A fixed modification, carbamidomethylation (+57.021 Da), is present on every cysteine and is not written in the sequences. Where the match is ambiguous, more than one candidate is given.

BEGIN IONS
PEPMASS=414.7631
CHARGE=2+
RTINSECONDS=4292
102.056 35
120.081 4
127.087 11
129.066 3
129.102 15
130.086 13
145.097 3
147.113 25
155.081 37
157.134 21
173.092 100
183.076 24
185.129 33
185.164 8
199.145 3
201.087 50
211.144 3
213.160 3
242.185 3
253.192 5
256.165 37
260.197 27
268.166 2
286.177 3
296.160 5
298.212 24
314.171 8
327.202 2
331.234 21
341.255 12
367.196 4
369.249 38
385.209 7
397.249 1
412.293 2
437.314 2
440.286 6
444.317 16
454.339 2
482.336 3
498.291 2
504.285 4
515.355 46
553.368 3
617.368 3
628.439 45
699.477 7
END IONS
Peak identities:
m/z 147.113: y1 +K
m/z 260.197: y2 +I
m/z 331.234: y3 +A
m/z 444.317: y4 +L
m/z 515.355: y5 +A
m/z 628.439: y6 +L
m/z 699.477: y7 +A
m/z 201.087: b2 +[Acetyl]-SA
m/z 314.171: b3 +L
m/z 385.209: b4 +A
m/z 498.291: b5 +L
m/z 129.102: y1-H2O
m/z 130.086: y1-NH3
m/z 242.185: y2-H2O
m/z 183.076: b2-H2O
m/z 296.160: b3-H2O
m/z 367.196: b4-H2O
m/z 102.056: a1
m/z 173.092: a2
m/z 286.177: a3
m/z 157.134: internal AL-CO
m/z 185.129: internal AL
m/z 256.165: internal ALA
m/z 298.212: internal LAL
m/z 369.249: internal ALAL
Assignment: [Acetyl]-SALALAIK 80% or other 20%
Neutral mass: 827.512 Da

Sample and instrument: This one is from Homo sapiens. The study screens for proteins that interact with the proteasome in human HCT116 cells. Cells with an endogenous PSMD6-EGFP-3xFLAG knock-in and untagged wild-type cells were formaldehyde cross-linked, and proteasome complexes were affinity-purified with anti-FLAG beads for LC-MS/MS, with wild type as the background control. The sample: strain: HCT116; material: cells; genotype: PSMD6-EGFP-3xFLAG knock-in (homozygous); treatment: formaldehyde cross-linking 0.2%; extract: anti-FLAG pull-down, FLAG peptide elution. Digestion: trypsin. Spectra were recorded on Q Exactive using HCD fragmentation.